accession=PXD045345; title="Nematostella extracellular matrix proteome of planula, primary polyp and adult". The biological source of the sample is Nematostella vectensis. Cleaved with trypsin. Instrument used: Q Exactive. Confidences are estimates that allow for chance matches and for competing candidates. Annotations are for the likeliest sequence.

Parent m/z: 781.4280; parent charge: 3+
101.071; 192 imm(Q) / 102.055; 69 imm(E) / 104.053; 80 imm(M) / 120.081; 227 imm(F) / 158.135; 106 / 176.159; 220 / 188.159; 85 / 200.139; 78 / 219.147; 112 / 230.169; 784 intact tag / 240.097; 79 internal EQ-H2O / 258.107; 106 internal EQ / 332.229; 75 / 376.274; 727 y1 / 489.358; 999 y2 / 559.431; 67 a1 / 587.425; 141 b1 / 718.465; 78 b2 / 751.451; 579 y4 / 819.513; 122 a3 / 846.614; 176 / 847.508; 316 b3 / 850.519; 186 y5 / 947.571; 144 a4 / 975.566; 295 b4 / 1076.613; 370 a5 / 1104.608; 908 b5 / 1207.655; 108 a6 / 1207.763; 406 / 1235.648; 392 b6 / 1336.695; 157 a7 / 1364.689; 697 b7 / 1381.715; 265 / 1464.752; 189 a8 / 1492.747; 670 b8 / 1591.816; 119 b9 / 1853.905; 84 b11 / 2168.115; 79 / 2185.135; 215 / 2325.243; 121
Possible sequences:
#1 [TMT6plex]-K[TMT6plex]MEQEMEQVFDIK[TMT6plex] (99%)
Modified residues: a TMT 6/10/11-plex tag on the N-terminus, a TMT 6/10/11-plex tag on K1 and a TMT 6/10/11-plex tag on K13 | Chemical formula: C95[13C]12H175N20[15N]3O30S2 | Monoisotopic mass: 2341.2630 Da | Error: -0.4 ppm | Backbone bonds with an ion: 11 of 12 | From protein: Septin (NEMVEDRAFT_v1g172695, A7SP25) | Species: Nematostella vectensis | Order taken from the database: F10-D11